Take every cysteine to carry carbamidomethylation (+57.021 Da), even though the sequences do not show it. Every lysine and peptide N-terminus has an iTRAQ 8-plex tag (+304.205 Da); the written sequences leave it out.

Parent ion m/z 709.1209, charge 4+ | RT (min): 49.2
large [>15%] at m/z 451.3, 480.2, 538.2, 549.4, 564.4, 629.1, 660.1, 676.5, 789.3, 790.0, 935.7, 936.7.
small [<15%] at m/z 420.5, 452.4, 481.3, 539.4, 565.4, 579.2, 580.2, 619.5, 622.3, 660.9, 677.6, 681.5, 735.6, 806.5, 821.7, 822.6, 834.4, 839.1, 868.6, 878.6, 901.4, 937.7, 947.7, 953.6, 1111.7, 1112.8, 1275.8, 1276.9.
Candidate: YQM[Oxidation]GDQNVYPGPIDNSGLLK (strong)
Modified residues: oxidation on M3
Formula: C111[13C]14H197N31[15N]2O39S
Theoretical neutral mass: 2832.4578 Da
Observed mass: 2832.454 Da
Annotated peaks:
y1	451.3
y1 isotope	452.4
y2	564.4
y2 isotope	565.4
b8^2	629.1
y12^2	789.3
y5	821.7
y13^2	839.1
y6	935.7

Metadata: The sample under study is from Rattus rattus. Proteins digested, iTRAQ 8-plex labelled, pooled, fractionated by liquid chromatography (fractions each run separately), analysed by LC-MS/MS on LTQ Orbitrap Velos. The sample: material: INS-1E insulinoma cells; strain: INS-1E. Protease: trypsin. The instrument in this experiment was LTQ Orbitrap Velos; ions were fragmented by CID. Fragments were measured at unit resolution, so match them within 0.5 m/z.